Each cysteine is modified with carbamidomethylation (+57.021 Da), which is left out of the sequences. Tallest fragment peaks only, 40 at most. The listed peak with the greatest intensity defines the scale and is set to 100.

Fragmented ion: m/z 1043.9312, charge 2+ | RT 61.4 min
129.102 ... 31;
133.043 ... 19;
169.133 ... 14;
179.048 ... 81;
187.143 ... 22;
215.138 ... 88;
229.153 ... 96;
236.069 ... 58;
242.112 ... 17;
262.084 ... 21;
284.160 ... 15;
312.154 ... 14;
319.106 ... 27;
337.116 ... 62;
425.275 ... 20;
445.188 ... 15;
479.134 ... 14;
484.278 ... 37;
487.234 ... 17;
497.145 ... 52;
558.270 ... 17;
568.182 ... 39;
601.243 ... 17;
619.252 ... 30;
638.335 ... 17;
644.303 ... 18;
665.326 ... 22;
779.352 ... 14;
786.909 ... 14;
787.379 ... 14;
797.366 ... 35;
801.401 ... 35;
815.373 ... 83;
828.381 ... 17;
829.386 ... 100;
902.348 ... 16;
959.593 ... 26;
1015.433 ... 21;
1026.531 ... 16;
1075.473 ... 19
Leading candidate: TIATDECELCINVACTGC [90%]
PTMs: only the fixed ones
Calculated mass: 2085.8475 Da
Intensity explained: 41%
Species: Mus musculus
Order not shown by the fragments: T1-I2, A3-V13
Identified fragments:
- immonium C(cam), 133.043
- y1+, 179.048
- a2+, 187.143
- b2+, 215.138
- y2+, 236.069
- y3-H2O+, 319.106
- y3+, 337.116
- internal NVAC, 445.188
- y4-H2O+, 479.134
- internal CINV, 487.234
- y4+, 497.145
- y5+, 568.182
- b8-H2O+, 902.348
- b9-H2O+, 1015.433

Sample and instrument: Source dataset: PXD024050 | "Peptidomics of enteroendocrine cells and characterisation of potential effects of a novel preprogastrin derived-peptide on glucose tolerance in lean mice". The sample was prepared from Mus musculus. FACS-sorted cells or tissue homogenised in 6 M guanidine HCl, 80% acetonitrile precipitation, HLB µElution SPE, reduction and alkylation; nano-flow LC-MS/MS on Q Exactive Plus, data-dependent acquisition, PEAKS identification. Undigested sample; no protease applied.